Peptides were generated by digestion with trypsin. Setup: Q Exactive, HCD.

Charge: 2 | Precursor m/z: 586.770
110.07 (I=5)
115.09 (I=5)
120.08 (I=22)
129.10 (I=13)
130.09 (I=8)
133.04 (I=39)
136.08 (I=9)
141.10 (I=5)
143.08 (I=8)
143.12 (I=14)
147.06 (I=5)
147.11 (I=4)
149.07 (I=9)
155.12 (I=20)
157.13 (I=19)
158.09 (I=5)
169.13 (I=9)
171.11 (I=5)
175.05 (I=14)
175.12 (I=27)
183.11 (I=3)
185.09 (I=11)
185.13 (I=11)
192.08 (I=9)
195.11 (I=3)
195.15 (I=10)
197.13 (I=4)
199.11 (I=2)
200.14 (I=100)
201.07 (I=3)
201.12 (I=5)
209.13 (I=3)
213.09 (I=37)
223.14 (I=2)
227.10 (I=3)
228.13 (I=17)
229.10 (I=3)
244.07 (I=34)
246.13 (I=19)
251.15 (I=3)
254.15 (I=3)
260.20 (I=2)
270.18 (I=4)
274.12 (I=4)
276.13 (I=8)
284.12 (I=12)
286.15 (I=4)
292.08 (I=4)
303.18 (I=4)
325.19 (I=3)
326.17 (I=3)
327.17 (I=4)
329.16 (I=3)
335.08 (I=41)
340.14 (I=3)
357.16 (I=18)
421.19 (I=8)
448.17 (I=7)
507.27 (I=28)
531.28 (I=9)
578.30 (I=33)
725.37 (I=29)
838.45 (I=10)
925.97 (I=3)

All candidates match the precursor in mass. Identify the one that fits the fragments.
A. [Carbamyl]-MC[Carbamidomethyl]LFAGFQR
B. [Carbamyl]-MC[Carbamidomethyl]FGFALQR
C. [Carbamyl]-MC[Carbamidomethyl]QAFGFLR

Answer: A
Matched b and y ions: 9 for A, 5 for B and 4 for C.

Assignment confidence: strong
Fragment annotation: 335.08: b2, 133.04: imm(C(cam)), 578.30: y5, 725.37: y6, 507.27: y4, 175.12: y1, 120.08: imm(F), 175.05: b1, 838.45: y7, 276.13: int. FAG, 421.19: int. C[Carbamidomethyl]LF, 448.17: b3, 147.06: a1, 158.09: y1-NH3, 286.15: y2-NH3, 303.18: y2